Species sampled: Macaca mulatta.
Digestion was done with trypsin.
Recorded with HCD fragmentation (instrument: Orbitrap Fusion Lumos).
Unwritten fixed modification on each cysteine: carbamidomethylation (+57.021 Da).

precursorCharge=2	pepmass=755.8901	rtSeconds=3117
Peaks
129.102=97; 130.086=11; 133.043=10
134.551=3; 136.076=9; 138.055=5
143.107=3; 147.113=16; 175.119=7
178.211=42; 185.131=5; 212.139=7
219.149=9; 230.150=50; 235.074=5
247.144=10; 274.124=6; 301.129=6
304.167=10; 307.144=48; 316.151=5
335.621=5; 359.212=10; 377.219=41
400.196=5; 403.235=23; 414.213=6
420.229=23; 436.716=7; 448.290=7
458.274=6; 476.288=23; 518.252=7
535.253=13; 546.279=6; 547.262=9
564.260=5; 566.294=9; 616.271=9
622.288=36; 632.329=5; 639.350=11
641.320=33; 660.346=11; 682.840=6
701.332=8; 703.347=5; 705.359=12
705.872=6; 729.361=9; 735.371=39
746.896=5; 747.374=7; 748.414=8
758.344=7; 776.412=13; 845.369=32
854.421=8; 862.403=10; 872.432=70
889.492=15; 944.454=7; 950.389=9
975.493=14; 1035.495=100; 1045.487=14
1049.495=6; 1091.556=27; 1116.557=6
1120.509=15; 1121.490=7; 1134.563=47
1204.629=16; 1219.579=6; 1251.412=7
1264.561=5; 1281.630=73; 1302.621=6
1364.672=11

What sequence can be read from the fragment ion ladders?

For precursor m/z 755.8901 and charge 2+: neutral mass 1509.766 Da.

For the y series, read from the C-terminus and start from water plus a proton (19.018):
y1 147.113: +128.095 = K
y2 307.144: +160.031 = C(+57.02)
y3 420.229: +113.085 = L/I
y4 535.253: +115.024 = D
y5 622.288: +87.035 = S
y6 735.371: +113.083 = L/I
y7 872.432: +137.061 = H
y8 1035.495: +163.063 = Y
y9 1134.563: +99.068 = V
y10 1281.630: +147.067 = F
Whole peptide (MH+) minus the last y ion: 229.14 = a gap that fits K + T (order open)

Starting from a proton (1.007), the b series reads from the N-terminus:
b2 230.150: +229.143 = a gap that fits K + T (order open)
b3 377.219: +147.069 = F
b4 476.288: +99.069 = V
b5 639.350: +163.062 = Y
b6 776.412: +137.062 = H
b7 889.492: +113.080 = L/I
b9 1091.556: +202.064 = a gap that fits A + M, or D + S (order open)
b10 1204.629: +113.073 = L/I
b11 1364.672: +160.043 = C(+57.02)
Last b -> MH+ - H2O (whole peptide): 128.09 = K

So far the sequence reads <229.143>FVYHLSDLCK, with masses in place of the unread parts. L stands for leucine or isoleucine, which have the same mass.

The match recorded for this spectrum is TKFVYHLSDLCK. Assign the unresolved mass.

The gap of 229.143 is TK, calculated 229.143.
Peptide mass: 1509.765 Da (calculated).

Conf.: very strong
Annotation: 147.113 = y1+ | 307.144 = y2+ | 420.229 = y3+ | 535.253 = y4+ | 622.288 = y5+ | 735.371 = y6+ | 872.432 = y7+ | 436.716 = y7++ | 1035.495 = y8+ | 518.252 = y8++ | 1134.563 = y9+ | 1281.630 = y10+ | 641.320 = y10++ | 230.150 = b2+ | 377.219 = b3+ | 476.288 = b4+ | 639.350 = b5+ | 776.412 = b6+ | 889.492 = b7+ | 1091.556 = b9+ | 546.279 = b9++ | 1204.629 = b10+ | 1364.672 = b11+ | 682.840 = b11++ | 129.102 = y1-H2O+ | 130.086 = y1-NH3+ | 854.421 = y7-H2O+ | 1116.557 = y9-H2O+ | 212.139 = b2-H2O+ | 359.212 = b3-H2O+ | 458.274 = b4-H2O+ | 448.290 = a4+ | 748.414 = a6+ | 747.374 = parent-NH3++ | 219.149 = int(FV-CO) | 247.144 = int(FV) | 274.124 = int(LC) | 301.129 = int(YH) | 316.151 = int(LSD) | 400.196 = int(VYH) | 414.213 = int(YHL) | 133.043 = immonium C(cam) | 136.076 = immonium Y
Apparently also in the isolation window: GTGENYRGDVAVTVSGHTCQR [z=3] - 175.119 = y1+ | 564.260 = y4+ | 845.369 = y7+ | 1045.487 = y9+ | 1120.509 = b11+ | 1219.579 = b12+